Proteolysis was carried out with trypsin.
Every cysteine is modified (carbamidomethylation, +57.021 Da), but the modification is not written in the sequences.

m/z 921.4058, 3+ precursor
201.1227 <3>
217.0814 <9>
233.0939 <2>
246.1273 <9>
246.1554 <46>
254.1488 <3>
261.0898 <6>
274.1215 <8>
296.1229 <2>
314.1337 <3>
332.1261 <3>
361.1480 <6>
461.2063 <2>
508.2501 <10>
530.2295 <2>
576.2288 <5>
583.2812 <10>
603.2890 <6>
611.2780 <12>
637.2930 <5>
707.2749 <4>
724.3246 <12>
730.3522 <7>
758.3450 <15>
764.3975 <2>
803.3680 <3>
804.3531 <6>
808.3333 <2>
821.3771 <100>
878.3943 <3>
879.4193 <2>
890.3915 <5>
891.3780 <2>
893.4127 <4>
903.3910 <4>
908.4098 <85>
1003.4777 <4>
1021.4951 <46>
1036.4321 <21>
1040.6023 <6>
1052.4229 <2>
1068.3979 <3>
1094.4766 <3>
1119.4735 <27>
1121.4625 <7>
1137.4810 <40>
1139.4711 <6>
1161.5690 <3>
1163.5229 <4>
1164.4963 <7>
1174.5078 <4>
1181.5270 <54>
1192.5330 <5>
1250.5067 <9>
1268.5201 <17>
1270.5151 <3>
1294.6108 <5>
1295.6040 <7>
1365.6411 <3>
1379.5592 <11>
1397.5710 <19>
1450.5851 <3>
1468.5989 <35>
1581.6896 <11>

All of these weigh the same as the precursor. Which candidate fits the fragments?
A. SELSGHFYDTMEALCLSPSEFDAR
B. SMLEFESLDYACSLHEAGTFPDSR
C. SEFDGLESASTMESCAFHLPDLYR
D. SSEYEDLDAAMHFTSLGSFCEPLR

The answer is A. In terms of matched b and y ions, the counts are 20 for A, 1 for B, 1 for C and 1 for D.

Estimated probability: 99%
Assigned peaks:
  246.1554 y2 +AR
  508.2501 y4 +FD
  637.2930 y5 +E
  724.3246 y6 +S
  821.3771 y7 +P
  908.4098 y8 +S
  1021.4951 y9 +L
  1181.5270 y10 +C
  1294.6108 y11 +L
  1365.6411 y12 +A
  217.0814 b2 +SE
  611.2780 b6
  758.3450 b7 +F
  461.2063 b8^2 +Y
  1036.4321 b9 +D
  1137.4810 b10 +T
  1268.5201 b11 +M
  1397.5710 b12 +E
  1468.5989 b13 +A
  1581.6896 b14 +L
  803.3680 y7-18
  804.3531 y7-17
  890.3915 y8-18
  891.3780 y8-17
  1003.4777 y9-18
  1163.5229 y10-18
  1164.4963 y10-17
  903.3910 b8-18
  1119.4735 b10-18
  1250.5067 b11-18
  1379.5592 b12-18
  1450.5851 b13-18
  583.2812 a6
  730.3522 a7
  201.1227 internal-LS
  233.0939 internal-TM
  246.1273 internal-LC-28
  261.0898 internal-ME
  274.1215 internal-LC
  296.1229 internal-PSE-18
  314.1337 internal-PSE
  332.1261 internal-MEA
  576.2288 internal-PSEFD
  1295.6040 y11 iso1